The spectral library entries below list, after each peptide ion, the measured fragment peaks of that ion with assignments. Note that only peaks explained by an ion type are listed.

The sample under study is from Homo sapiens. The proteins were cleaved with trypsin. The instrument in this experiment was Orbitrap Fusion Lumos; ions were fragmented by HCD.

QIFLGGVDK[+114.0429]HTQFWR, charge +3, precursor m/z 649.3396
175.119 77 y(1)
214.119 20 int(GGV)
214.155 297 a(2)
224.139 115 b(2)-H2O
225.122 21 b(2)-NH3
233.165 115 int(IF-CO)
242.150 129 b(2)
261.159 46 int(IF)
361.197 71 y(2)
371.209 78 b(3)-H2O
372.193 113 b(3)-NH3
389.220 40 b(3)
428.716 21 y(6)-H2O 2+
437.718 33 y(6) 2+
484.292 32 b(4)-H2O
485.281 22 b(4)-NH3
508.268 92 y(3)
549.780 24 y(7)-H2O 2+
558.790 221 y(7) 2+
596.317 21 b(10)-H2O 2+
605.316 18 b(10) 2+
607.300 29 y(8)-H2O 2+
616.304 125 y(8) 2+
636.326 106 y(4)
643.337 423 parent-H2O 3+
665.837 115 y(9) 2+
685.347 25 y(10)-H2O 2+
694.349 183 y(10) 2+
713.855 149 y(11)-H2O 2+
719.366 20 y(5)-H2O
722.860 999 y(11) 2+
737.374 230 y(5)
770.398 45 y(12)-H2O 2+
770.896 51 y(12)-NH3 2+
779.401 338 y(12) 2+
784.401 22 b(13)-H2O 2+
812.428 46 b(8)-H2O
843.933 80 y(13)-H2O 2+
852.935 616 y(13) 2+
856.417 21 y(6)-H2O
874.432 233 y(6)
909.476 25 y(14) 2+
1116.573 70 y(7)
1213.580 21 y(8)-H2O
1231.597 97 y(8)
1444.705 79 y(11)
Confidence in the match: almost certain, 99%

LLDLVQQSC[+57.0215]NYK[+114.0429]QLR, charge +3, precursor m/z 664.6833
175.119 216 y(1)
199.180 999 a(2)
201.123 196 int(LD-CO)
227.175 256 b(2)
228.134 144 int(VQ)
229.118 306 int(LD)
257.124 122 int(QQ)
288.202 158 y(2)
328.187 167 int(DLV)
342.203 602 b(3)
416.262 303 y(3)
427.290 64 a(4)
441.271 68 int(LDLV)
455.286 73 b(4)
548.268 64 y(7) 2+
646.814 94 y(9)-H2O 2+
647.306 159 y(9)-NH3 2+
655.818 102 y(9) 2+
658.401 246 y(4)
710.843 440 y(10)-H2O 2+
711.340 588 y(10)-NH3 2+
719.852 145 y(10) 2+
769.384 169 y(11) 2+
821.467 184 y(5)
825.925 70 y(12) 2+
883.436 213 y(13) 2+
935.506 225 y(6)
939.983 77 y(14) 2+
940.479 106 y(14) 2+ iso1
1095.536 299 y(7)
1182.571 813 y(8)
1293.596 114 y(9)-NH3
1310.630 610 y(9)
1421.654 130 y(10)-NH3
1438.686 332 y(10)
Confidence in the match: almost certain, 99%

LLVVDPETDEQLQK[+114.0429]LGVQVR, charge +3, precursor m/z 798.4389
175.118 186 y(1)
199.180 547 a(2)
227.175 702 b(2)
326.244 284 b(3)
558.338 362 y(5)
671.421 441 y(6)
913.565 276 y(7)
918.990 185 y(15)-NH3 2+
927.493 999 y(15) 2+
985.005 342 y(16) 2+
1154.704 304 y(9)
1411.817 222 y(11)
Confidence in the match: almost certain, 99%